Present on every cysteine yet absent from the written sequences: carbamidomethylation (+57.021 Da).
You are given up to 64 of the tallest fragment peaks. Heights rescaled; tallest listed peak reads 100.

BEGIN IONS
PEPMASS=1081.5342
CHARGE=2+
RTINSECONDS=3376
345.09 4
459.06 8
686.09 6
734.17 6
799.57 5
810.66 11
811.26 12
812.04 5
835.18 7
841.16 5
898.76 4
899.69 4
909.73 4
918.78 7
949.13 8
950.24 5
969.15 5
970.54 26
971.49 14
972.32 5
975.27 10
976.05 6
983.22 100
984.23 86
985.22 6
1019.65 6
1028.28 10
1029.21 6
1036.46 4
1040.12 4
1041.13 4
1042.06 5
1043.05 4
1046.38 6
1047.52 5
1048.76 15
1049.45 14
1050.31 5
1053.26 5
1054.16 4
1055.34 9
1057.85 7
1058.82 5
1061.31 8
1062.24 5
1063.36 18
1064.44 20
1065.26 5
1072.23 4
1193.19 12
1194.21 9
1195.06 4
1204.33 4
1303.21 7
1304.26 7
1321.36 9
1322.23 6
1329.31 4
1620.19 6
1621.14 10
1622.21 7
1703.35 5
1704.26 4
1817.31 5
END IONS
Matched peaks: 345.09 is y3 | 459.06 is y4 | 734.17 is y6 | 835.18 is y7 | 841.16 is b8 | 918.78 is y16^2+ | 949.13 is y8 | 950.24 is y8 iso1 | 975.27 is y17^2+ | 1061.31 is y9-NH3 | 1062.24 is y9-NH3 iso1 | 1193.19 is y10 | 1194.21 is y10 iso1 | 1321.36 is y11 | 1322.23 is y11 iso1
Candidate sequences:
#1 IVLTADDLQDENTFQNPTK - 0.90
Precursor mass error: -0.0 ppm | Neutral mass: 2161.054 Da | Residues the ladder does not order: I1-V2, T4-L8, D10-E11, F14-Q15, P17-K19

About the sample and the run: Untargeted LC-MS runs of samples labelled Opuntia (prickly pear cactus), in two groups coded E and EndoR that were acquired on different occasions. Enzymatic digestion was performed using trypsin. These are CID spectra. Expect fragment mass errors of up to 0.5 m/z.